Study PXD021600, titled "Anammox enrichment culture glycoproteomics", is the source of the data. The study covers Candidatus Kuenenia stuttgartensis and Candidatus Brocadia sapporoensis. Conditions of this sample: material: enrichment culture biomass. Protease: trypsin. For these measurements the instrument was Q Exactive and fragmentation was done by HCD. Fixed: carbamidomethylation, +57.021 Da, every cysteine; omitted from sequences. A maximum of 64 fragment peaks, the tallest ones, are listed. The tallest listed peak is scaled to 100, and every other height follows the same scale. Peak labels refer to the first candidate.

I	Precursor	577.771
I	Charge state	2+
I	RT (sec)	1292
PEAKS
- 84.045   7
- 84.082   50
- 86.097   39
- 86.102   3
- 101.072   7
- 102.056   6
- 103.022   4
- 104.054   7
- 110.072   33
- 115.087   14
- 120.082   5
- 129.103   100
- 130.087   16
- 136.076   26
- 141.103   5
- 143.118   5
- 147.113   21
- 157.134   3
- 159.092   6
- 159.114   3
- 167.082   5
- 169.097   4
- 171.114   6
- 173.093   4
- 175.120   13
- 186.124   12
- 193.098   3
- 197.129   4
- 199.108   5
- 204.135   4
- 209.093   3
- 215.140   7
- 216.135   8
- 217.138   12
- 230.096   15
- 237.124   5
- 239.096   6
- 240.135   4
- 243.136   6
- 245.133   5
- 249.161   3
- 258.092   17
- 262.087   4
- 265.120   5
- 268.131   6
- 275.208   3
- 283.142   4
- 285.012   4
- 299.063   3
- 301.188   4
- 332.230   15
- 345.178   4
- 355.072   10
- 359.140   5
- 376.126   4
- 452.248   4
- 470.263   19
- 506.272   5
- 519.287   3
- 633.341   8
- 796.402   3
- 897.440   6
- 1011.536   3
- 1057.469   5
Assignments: 147.113: y1 +K, 275.208: y2 +K, 332.230: y3 +G, 633.341: y5 +WD, 796.402: y6 +Y, 258.092: b2 +PC, 359.140: b3 +T, 129.103: y1-H2O, 130.087: y1-NH3, 230.096: a2, 84.082: imm(K-NH3), 136.076: imm(Y), 159.092: imm(W)
Possible identities:
1. PCTYWDGKK, 99%
Theoretical neutral mass: 1153.5226 Da | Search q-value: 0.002 | Termini: one end was not made by the enzyme | Residues whose order the peaks leave open: P1-C2, W5-D6